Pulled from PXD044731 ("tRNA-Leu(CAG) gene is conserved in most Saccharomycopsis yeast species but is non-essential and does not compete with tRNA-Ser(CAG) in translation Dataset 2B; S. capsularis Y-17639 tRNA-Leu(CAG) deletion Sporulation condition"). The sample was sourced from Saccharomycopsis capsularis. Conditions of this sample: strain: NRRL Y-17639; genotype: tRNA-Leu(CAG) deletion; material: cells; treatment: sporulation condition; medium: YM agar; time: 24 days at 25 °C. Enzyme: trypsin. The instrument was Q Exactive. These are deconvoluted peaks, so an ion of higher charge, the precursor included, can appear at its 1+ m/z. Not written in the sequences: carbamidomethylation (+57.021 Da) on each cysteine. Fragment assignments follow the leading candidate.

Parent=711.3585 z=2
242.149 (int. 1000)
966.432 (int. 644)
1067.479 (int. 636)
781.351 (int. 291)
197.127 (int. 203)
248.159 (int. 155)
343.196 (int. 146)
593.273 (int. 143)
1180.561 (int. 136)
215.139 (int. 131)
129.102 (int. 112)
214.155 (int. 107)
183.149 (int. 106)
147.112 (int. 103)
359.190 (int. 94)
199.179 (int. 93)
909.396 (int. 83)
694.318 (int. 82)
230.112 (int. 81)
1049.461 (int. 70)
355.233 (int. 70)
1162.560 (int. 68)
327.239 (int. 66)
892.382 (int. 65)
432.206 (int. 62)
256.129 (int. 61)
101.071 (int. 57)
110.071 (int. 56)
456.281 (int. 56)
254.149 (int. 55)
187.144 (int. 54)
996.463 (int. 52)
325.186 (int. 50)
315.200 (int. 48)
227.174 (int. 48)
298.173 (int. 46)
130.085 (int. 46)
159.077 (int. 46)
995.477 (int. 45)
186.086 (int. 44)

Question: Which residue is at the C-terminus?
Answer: K, that is, lysine.

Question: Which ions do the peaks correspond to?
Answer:
101.071,a2
129.102,y1-H2O
130.085,y1-NH3
147.112,y1
159.077,TG internal
186.086,GQ internal
187.144,LT-CO internal
197.127,LT-H2O internal
199.179,IL-CO internal
214.155,a3
215.139,LT internal
227.174,IL internal
242.149,b3
248.159,y2
327.239,a4
355.233,b4
359.190,y3-H2O
456.281,b5
593.273,y5
694.318,y6
781.351,y7
892.382,y8-NH3
966.432,y9
1049.461,y10-H2O
1067.479,y10
1162.560,y11-H2O
1180.561,y11

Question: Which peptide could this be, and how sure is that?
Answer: GAILTGQSTSEETK
Certainty: 0.99

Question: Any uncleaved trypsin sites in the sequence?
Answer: None were missed.

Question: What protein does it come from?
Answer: non-chaperonin molecular chaperone ATPase (DASC09_016830, A0AAV5QHV0, Saccharomycopsis crataegensis), residues 377 to 390.